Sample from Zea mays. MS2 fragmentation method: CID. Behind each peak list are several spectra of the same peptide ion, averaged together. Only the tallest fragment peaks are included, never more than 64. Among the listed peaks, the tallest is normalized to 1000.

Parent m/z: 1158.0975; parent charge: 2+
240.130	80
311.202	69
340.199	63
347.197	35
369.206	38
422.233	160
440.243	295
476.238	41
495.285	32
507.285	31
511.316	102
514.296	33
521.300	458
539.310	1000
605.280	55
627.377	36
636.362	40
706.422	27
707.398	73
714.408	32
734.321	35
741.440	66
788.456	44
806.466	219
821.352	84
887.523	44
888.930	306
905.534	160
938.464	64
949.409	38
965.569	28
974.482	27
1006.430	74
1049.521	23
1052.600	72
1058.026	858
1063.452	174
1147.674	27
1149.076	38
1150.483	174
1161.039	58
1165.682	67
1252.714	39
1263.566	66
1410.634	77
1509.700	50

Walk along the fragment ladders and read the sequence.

With m/z 1158.0975 and charge 2+, the precursor has a neutral mass of 2314.180 Da.

The y ladder begins at 19.018 (water plus a proton) and is read from the C-terminus:
y? 347.197: +328.179 = a gap (residues unknown)
y? 476.238: +129.041 = E
y? 605.280: +129.042 = E
y? 734.321: +129.041 = E
y? 821.352: +87.031 = S
y? 949.409: +128.057 = Q
y? 1006.430: +57.021 = G
y? 1063.452: +57.022 = G
y? 1150.483: +87.031 = S
y? 1263.566: +113.083 = L/I
y? 1410.634: +147.068 = F
y? 1509.700: +99.066 = V
Whole peptide (MH+) minus the last y ion: 805.49 = a gap (residues unknown)

b series, read from the N-terminus, beginning at a proton (1.007):
b? 369.206: +368.199 = a gap (residues unknown)
b? 440.243: +71.037 = A
b? 539.310: +99.067 = V
b? 636.362: +97.052 = P
b? 707.398: +71.036 = A
b? 806.466: +99.068 = V
b? 905.534: +99.068 = V
b? 1052.600: +147.066 = F
b? 1165.682: +113.082 = L/I
b? 1252.714: +87.032 = S

Sequence with mass gaps: <368.199>AVPAVVFLSGGQSEEE<328.179>. Each L may be isoleucine.

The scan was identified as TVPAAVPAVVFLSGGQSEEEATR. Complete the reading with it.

TVPA accounts for the 368.199 gap (calc. 368.206).
ATR accounts for the 328.179 gap (calc. 328.186).
Its calculated mass is 2314.180 Da, and the precursor gives 2314.180.

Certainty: firm, 99%
Peak assignments: {"347.197": "y3", "476.238": "y4", "605.280": "y5", "734.321": "y6", "821.352": "y7", "949.409": "y8", "1006.430": "y9", "1063.452": "y10", "1150.483": "y11", "1263.566": "y12", "1410.634": "y13", "1509.700": "y14", "888.930": "y17^2+", "938.464": "y18^2+", "1058.026": "y21^2+", "369.206": "b4", "440.243": "b5", "539.310": "b6", "636.362": "b7", "707.398": "b8", "806.466": "b9", "905.534": "b10", "1052.600": "b11", "1165.682": "b12", "1252.714": "b13", "1049.521": "y21-NH3^2+", "422.233": "b5-H2O", "521.300": "b6-H2O", "788.456": "b9-H2O", "887.523": "b10-H2O", "1147.674": "b12-H2O", "511.316": "a6", "1149.076": "prec-H2O^2+", "240.130": "PAA internal", "507.285": "PAAVPA internal", "514.296": "PAVVF internal", "627.377": "PAVVFL internal"}